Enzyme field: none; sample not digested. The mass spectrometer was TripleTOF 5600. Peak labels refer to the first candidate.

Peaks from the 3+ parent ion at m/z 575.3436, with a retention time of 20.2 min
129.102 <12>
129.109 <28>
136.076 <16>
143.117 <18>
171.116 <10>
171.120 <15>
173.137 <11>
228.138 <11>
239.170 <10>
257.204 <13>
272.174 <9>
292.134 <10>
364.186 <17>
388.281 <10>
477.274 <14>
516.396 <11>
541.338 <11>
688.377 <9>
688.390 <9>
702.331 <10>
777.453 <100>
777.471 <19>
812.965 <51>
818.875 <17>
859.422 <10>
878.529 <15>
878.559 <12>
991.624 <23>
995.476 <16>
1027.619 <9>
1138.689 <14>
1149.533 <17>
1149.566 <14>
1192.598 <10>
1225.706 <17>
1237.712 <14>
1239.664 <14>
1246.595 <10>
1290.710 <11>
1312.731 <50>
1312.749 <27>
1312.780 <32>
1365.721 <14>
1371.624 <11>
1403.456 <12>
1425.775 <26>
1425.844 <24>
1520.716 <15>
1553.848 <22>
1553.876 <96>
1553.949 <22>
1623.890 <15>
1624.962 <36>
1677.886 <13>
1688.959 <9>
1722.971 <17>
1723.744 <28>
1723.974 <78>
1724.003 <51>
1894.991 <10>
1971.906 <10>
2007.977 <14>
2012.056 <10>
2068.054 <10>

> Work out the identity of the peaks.
- 516.396: y4
- 878.559: y7 +AYQ
- 991.624: y8 +I
- 1138.689: y9 +F
- 1225.706: y10 +S
- 1312.749: y11 +S
- 1425.844: y12 +I
- 1553.876: y14 +GA
- 777.453: y14^2
- 1624.962: y15 +A
- 812.965: y15^2
- 171.116: b2 +VA
- 228.138: b3 +G
- 143.117: a2
- 1724.003: p
- 136.076: immonium Y

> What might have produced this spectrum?
- VAGAISSFIAYQKKKL (prob. 99%)

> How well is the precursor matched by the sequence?
Using the theoretical m/z of 575.3417, one obtains an error of +3.3 ppm.